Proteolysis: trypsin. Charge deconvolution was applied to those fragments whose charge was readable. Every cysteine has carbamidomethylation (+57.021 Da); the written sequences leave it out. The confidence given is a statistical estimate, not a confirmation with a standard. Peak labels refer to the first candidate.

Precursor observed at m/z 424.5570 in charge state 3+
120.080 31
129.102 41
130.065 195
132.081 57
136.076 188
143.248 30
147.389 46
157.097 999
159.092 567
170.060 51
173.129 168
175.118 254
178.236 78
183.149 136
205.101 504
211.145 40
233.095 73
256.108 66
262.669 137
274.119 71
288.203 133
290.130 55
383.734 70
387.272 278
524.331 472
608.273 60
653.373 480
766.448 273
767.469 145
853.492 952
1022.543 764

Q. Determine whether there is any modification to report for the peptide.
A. No modification to report.

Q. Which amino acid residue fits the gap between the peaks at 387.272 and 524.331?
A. The observed gap, 137.059, agrees with the residue mass of histidine (H), 137.059.

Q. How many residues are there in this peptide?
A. 10 residues long.

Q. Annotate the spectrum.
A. 175.118 = y1 +R; 288.203 = y2 +L; 387.272 = y3 +V; 524.331 = y4 +H; 262.669 = y4^2; 653.373 = y5 +E; 383.734 = y6^2 +L; 853.492 = y7 +S; 233.095 = b2 +TM; 1022.543 = y8-NH3; 205.101 = a2; 256.108 = WS-H2O internal; 274.119 = WS internal; 159.092 = imm. W

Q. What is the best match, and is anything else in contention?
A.
1) TMWSLEHVLR | 0.99

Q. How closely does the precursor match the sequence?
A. Calc. m/z 424.5570, error 0.0 ppm.